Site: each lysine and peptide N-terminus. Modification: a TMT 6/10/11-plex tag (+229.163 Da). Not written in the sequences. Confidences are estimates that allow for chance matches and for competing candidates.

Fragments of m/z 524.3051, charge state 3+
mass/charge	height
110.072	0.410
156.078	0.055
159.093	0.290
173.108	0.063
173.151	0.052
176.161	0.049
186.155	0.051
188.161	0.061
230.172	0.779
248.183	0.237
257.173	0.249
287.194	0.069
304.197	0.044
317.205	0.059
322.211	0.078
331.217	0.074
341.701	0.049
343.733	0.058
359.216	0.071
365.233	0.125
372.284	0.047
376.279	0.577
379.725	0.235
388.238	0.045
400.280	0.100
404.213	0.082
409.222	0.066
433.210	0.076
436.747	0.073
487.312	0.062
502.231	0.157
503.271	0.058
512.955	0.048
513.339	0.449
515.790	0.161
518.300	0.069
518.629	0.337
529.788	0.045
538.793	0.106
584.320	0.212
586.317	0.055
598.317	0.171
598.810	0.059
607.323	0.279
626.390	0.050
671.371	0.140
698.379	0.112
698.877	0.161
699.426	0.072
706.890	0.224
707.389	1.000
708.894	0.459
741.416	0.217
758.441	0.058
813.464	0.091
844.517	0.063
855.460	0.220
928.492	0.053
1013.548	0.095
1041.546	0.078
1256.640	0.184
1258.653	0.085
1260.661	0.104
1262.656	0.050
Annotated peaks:
- 376.28: y1
- 513.34: y2
- 257.17: y2(2+)
- 699.43: y3
- 813.46: y4
- 928.49: y5
- 586.32: y7(2+)
- 287.19: b1
- 400.28: b2
- 487.31: b3
- 322.21: b4(2+)
- 758.44: b5
- 379.73: b5(2+)
- 436.75: b6(2+)
- 529.79: b7(2+)
- 598.32: b8(2+)
- 341.70: y3-NH3(2+)
- 626.39: b4-NH3
- 741.42: b5-NH3
- 855.46: b6-NH3
- 1041.55: b7-NH3
- 372.28: a2
- 518.30: p-H2O(3+)
- 518.63: p-NH3(3+)
- 110.07: Imm-H
- 159.09: Imm-W
- 230.17: tag ion
Proposed peptides:
- GISRDNWHK: 99%
PTMs: only the fixed ones
Chemical formula: C64[13C]8H113N19[15N]2O18
Backbone bonds with an ion: 8 of 8
Protein match: Small ribosomal subunit protein eS8 (RPS8, P62241)
Protein's organism: Homo sapiens
Order taken from the database: none

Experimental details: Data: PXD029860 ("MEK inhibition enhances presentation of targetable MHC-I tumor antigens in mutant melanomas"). Sampled organism(s): Homo sapiens. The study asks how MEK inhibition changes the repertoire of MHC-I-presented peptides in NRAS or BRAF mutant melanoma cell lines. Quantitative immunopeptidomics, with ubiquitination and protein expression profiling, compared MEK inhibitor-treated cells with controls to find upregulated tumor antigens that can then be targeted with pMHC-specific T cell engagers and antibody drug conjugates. Sample details: strain: SK-MEL-28; material: melanoma cells. For digestion, trypsin was used. Peptides were fragmented with HCD and the spectra were recorded on Orbitrap Exploris 480.